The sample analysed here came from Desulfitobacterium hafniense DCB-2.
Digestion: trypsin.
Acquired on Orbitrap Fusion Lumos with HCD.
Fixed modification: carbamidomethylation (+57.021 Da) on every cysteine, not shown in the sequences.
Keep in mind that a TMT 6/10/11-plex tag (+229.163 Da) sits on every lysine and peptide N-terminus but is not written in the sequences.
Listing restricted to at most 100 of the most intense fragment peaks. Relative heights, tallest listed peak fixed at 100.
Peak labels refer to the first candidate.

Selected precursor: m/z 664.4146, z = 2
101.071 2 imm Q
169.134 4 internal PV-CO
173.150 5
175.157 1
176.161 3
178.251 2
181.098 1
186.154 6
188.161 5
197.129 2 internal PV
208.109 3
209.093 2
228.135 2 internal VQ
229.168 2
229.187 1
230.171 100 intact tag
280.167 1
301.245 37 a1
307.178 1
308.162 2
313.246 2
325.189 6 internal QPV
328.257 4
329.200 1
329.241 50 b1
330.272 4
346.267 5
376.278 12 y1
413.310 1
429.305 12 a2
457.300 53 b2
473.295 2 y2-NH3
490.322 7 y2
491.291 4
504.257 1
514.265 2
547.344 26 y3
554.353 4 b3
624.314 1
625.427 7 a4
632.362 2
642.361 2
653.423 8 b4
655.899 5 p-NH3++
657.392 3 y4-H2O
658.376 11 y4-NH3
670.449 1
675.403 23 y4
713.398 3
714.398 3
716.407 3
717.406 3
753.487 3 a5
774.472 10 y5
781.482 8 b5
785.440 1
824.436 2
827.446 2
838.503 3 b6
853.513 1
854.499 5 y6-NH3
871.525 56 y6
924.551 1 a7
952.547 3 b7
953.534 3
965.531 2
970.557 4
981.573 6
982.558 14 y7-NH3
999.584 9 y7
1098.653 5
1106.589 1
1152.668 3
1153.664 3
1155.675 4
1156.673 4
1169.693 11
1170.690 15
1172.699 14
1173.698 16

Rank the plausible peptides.
VQPVQGNK
Estimated confidence: 0.99

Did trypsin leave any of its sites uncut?
None were missed.

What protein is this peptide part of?
Sigma54 specific transcriptional regulator, Fis family (Dhaf_4608, B8FXK8), residues 658 to 665.

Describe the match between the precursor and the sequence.
The theoretical m/z is 664.4085, which gives an error of +9.1 ppm.

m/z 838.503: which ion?
The ion b6 accounts for m/z 838.503: the first 6 residues (VQPVQG), charge 1+.